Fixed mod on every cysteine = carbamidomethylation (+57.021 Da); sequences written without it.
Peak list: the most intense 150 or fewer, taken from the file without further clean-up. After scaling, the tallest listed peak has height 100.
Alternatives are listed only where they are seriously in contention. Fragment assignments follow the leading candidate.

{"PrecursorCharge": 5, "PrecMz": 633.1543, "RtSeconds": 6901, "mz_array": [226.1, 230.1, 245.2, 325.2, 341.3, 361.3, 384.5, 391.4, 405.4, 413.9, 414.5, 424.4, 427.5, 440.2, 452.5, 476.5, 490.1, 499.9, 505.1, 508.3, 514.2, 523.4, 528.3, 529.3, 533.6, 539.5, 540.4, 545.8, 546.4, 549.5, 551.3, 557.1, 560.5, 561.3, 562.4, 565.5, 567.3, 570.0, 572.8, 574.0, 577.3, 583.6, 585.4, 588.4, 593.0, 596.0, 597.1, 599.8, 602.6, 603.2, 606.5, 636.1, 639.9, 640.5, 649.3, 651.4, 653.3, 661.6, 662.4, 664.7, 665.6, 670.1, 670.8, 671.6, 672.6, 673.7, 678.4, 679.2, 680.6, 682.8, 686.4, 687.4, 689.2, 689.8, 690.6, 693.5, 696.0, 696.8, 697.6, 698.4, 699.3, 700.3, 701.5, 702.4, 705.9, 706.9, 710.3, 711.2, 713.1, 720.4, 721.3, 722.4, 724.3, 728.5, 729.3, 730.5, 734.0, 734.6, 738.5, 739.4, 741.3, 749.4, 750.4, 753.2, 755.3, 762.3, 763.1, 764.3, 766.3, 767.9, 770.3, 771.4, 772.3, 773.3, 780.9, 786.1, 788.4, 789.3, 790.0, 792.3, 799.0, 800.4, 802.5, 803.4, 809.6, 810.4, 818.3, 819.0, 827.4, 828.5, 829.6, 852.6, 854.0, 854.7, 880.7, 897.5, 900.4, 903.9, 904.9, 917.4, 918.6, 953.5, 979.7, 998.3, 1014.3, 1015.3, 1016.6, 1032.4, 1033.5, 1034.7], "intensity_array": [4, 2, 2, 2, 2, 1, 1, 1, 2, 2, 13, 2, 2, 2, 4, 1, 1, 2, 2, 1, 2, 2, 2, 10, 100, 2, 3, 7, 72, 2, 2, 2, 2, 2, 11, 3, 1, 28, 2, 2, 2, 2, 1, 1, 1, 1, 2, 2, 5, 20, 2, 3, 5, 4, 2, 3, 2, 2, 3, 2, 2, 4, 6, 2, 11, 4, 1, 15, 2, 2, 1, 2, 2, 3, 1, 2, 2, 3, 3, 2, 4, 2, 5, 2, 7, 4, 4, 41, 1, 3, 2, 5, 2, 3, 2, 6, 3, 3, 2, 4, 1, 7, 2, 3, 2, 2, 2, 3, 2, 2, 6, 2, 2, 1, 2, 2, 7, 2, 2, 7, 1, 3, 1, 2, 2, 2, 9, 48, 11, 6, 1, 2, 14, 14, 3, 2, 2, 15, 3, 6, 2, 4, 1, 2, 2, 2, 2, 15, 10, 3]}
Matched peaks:
546.4 → y14^3
819.0 → y14^2
711.2 → y19^3
570.0 → y15^3
679.2 → b12^2
1032.4 → b9
903.9 → y16^2
854.0 → y15^2
414.5 → y7^2
827.4 → y7
1033.5 → b9 isotope
788.4 → b7
917.4 → b8
730.5 → y6
828.5 → y7 isotope
230.1 → b2
789.3 → b7 isotope
918.6 → b8 isotope
Candidate peptides:
* DNMSKLVEDPQVVAPFLPKLLPGLYHIK 99%
Mods: none
Error: -0.2 ppm
Explained intensity: 40%
Cleavages seen: 9 of 27
Protein: Elongation factor 3 (tef3, O94489)
Position in protein: 276-303
Neutral mass: 3160.735 Da
Residues whose order the peaks leave open: D1-N2, M3-V7, P10-V12, P15-L21, G23-K28

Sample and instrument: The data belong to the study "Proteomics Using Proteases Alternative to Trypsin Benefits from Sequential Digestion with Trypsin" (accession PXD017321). The material is from Schizosaccharomyces pombe OY26. Recorded for this sample: strain: oy26; material: whole cell lysate; extract: in-gel digest with AspN. Proteins were proteolysed with Asp-N. Note that the data were acquired on LTQ Orbitrap Elite with CID fragmentation. Fragment masses are of low resolution, good to about 0.5 m/z.